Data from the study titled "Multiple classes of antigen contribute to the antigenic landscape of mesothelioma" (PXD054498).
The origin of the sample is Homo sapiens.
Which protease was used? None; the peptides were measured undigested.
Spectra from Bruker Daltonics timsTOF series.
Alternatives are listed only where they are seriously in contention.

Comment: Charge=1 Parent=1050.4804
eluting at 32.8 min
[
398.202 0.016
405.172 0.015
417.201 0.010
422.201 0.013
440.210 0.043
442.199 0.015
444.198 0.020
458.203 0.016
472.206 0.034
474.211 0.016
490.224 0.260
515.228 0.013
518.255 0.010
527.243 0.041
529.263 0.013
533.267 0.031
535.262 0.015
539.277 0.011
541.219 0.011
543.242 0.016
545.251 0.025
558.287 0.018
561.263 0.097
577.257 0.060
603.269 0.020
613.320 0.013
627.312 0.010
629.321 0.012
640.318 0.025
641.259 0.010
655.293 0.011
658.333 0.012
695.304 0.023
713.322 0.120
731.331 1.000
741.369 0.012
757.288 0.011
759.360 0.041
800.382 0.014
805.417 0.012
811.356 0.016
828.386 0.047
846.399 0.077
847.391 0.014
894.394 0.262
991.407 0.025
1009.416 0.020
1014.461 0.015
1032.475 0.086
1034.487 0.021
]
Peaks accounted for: 490.224 = y4; 577.257 = y5 +S; 731.331 = y7 +PG; 894.394 = y8 +Y; 561.263 = b6; 759.360 = b8 +PT; 846.399 = b9 +S; 713.322 = y7-18; 543.242 = b6-18; 828.386 = b9-18; 533.267 = a6; 1032.475 = precursor-18; 405.172 = int(YPGS); 440.210 = int(PGSPT); 527.243 = int(PGSPTS); 847.391 = b9 M+1
Leading candidate: GVYPGSPTSW, 99%
Molecular formula: C49H67N11O15
Share of listed intensity explained: 80%
Cleavages seen: 6 of 9
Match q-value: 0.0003
Order not shown by the fragments: G1-V2, P4-G5, P7-T8